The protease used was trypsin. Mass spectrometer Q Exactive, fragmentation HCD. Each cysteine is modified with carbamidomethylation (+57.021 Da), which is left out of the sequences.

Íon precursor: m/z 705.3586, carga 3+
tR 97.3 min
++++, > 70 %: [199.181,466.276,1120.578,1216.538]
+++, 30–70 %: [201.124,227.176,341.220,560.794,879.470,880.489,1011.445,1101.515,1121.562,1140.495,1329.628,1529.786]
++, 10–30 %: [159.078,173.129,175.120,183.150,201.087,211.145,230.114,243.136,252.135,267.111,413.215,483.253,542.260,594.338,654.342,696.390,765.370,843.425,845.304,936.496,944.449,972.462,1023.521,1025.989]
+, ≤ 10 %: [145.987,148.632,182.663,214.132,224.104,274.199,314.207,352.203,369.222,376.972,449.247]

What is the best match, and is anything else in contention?
LLSAAESLLDEETTVEHEK
Est. probability: 0.99

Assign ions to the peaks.
199.181 is a2, 227.176 is b2, 230.114 is internal-SAA, 314.207 is b3, 413.215 is y3, 542.260 is y4, 654.342 is b7-H2O, 765.370 is y13++, 843.425 is y7, 944.449 is y17++, 972.462 is y8, 1101.515 is y9, 1216.538 is y10, 1329.628 is y11

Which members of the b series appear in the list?
b2 and b3.

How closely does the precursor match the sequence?
Expected m/z 705.3548; deviation +5.3 ppm.